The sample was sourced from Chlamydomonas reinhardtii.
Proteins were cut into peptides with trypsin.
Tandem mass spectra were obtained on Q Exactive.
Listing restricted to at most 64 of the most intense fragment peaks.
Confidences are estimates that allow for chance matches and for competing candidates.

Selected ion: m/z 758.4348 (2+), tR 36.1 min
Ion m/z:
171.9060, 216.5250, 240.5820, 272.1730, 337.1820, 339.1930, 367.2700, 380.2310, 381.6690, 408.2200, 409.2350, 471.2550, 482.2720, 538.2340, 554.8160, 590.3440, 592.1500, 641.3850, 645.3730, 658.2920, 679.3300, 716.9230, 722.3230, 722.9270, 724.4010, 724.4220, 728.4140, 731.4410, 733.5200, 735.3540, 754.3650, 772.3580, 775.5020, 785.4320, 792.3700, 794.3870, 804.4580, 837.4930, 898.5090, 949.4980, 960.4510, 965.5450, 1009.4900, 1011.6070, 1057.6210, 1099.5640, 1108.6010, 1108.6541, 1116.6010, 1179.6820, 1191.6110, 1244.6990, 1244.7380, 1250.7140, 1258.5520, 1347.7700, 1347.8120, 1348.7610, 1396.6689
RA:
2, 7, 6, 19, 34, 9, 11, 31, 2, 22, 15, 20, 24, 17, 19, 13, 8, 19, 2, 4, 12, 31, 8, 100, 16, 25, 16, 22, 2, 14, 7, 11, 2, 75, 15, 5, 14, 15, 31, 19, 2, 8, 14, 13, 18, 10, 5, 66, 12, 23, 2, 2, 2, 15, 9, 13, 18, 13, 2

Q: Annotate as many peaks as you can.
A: y2 (272.1730); b4 (337.1820); a5 (380.2310); b5 (408.2200); y12^2 (590.3440); y6 (641.3850); y15^2 (722.9270); y7 (728.4140); b8 (731.4410); y8 (785.4320); y9 (898.5090); y10 (1011.6070); y11 (1108.6541); y12 (1179.6820); b14 (1244.6990); y13 (1250.7140); y14 (1347.7700)

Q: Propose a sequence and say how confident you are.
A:
1. APPAAPLLGSNAALPR [99%]

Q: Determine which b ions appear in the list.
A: b4, b5, b8 and b14.

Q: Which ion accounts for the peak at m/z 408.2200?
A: It is b5 at m/z 408.2200: the first 5 residues (APPAA), charge 1+.

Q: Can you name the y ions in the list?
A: y2, y6, y7, y8, y9, y10, y11, y12, y13, y14 and y15.